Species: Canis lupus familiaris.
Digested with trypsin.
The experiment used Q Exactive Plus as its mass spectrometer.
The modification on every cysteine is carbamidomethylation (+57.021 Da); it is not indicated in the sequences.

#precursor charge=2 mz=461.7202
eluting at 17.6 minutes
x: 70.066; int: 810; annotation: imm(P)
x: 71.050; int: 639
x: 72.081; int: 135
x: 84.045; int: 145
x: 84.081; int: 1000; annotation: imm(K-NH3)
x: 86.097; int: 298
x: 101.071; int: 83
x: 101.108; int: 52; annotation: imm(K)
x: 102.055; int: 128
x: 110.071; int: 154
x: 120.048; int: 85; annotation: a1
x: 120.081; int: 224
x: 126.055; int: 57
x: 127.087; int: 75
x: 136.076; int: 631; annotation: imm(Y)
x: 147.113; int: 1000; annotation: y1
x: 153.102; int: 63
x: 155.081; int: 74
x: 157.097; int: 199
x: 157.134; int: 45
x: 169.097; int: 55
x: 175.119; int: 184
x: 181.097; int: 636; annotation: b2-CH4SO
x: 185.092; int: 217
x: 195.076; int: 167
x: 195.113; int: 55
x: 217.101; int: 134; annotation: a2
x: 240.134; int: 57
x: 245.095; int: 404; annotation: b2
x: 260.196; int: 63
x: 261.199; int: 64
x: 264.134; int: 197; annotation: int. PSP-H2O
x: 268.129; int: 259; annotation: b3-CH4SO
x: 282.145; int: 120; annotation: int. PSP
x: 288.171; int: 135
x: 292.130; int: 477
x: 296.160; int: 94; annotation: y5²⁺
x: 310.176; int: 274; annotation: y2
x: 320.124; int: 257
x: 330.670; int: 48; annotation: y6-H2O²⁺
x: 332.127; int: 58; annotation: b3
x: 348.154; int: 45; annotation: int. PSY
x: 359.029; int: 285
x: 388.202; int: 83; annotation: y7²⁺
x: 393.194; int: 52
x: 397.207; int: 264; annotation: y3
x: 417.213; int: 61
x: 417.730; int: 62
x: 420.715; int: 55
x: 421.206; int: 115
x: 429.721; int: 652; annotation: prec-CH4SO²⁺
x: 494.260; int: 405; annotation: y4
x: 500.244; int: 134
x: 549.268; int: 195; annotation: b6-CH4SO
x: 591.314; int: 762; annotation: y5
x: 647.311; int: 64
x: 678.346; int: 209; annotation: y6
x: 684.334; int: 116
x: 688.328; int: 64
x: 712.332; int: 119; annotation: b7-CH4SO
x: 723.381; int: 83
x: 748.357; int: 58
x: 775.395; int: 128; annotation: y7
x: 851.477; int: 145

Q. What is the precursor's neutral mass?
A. 921.426 Da, calculated as (m/z − 1.00728) × 2.

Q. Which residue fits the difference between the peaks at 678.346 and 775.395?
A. The gap equals 97.049 and corresponds to proline (P), which has a residue mass of 97.053.

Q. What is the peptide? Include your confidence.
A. M[+15.9949]PSPPSYK
Match probability: 0.99
Other candidates: none close

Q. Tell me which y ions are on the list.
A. y1, y2, y3, y4, y5, y6 and y7.